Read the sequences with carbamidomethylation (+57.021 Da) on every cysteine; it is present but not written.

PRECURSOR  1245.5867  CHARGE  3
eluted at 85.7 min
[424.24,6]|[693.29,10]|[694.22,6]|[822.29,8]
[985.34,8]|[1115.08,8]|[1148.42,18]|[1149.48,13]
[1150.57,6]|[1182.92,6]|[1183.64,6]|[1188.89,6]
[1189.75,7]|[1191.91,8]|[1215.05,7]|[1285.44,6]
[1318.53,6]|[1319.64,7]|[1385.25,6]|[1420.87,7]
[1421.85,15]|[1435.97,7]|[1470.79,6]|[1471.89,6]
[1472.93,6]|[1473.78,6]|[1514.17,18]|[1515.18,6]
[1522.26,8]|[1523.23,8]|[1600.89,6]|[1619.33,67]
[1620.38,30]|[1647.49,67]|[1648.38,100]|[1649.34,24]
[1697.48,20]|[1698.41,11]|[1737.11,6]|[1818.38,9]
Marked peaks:
- b5-H2O, 424.24
- y6, 693.29
- y6 isotope, 694.22
- y7, 822.29
- y8, 985.34
- y9, 1148.42
- y9 isotope, 1149.48
- y33+++, 1188.89
- y11, 1318.53
- y23++, 1319.64
- y24++, 1385.25
- y25++, 1420.87
- y30++, 1647.49
Rank 1: AVATVGPISVAMDASHPSLQFYSSGIYYEPN[+0.9840]CSSK (fairly confident, 85%)
Mods: deamidation on N31
Calculated mass: 3733.7280 Da
Precursor error: +2.7 ppm
Intensity explained: 29%
Backbone bonds with an ion: 10 of 34
Protein: Procathepsin L (Ctsl, P06797)
Residues: 238-272
Organism: Mus musculus
Precursor neutral mass: 3733.738 Da
Residues whose order the peaks leave open: A1-V2, A3-V5, G6-V10, D13-S24, G25-I26, P30-K35

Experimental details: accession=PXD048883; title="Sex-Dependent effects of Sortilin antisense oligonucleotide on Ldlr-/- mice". The biological source of the sample is Mus musculus. Sample conditions: material: aortic arch; genotype: Ldlr knockout; medium: high-fat diet; time: 15 weeks of treatment; treatment: control antisense oligonucleotide (ASO-CT). Digested with trypsin. Mass spectrometer Orbitrap Fusion Lumos, fragmentation CID. Fragment masses are of low resolution, good to about 0.5 m/z.